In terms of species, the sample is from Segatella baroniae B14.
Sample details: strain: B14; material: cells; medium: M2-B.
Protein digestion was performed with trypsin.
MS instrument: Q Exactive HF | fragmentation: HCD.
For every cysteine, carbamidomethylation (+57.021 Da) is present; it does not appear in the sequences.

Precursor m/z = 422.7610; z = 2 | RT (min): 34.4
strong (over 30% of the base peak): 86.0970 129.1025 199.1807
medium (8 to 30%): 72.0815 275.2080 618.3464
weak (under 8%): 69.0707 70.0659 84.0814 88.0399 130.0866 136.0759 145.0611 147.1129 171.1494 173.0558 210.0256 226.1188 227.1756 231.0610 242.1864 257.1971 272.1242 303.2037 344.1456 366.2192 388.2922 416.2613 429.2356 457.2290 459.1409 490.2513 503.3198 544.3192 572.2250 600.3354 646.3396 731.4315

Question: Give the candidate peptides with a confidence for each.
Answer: LIDDLKK
Chance of being right: 99%

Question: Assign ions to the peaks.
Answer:
mz,ion
84.0814,imm K-NH3
86.0970,imm L/I
88.0399,imm D
129.1025,y1-H2O
130.0866,y1-NH3
147.1129,y1
199.1807,a2
227.1756,b2
231.0610,internal DD
242.1864,internal LK
257.1971,y2-H2O
275.2080,y2
344.1456,internal IDD
366.2192,y6²⁺
388.2922,y3
429.2356,a4
457.2290,b4
503.3198,y4
600.3354,y5-H2O
618.3464,y5
731.4315,y6

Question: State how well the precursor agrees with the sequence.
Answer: The m/z should be 422.7606 in theory, so the error is +1.0 ppm.

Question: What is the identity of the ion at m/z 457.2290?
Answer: At m/z 457.2290: b4, corresponding to the first 4 residues (LIDD), charge 1+.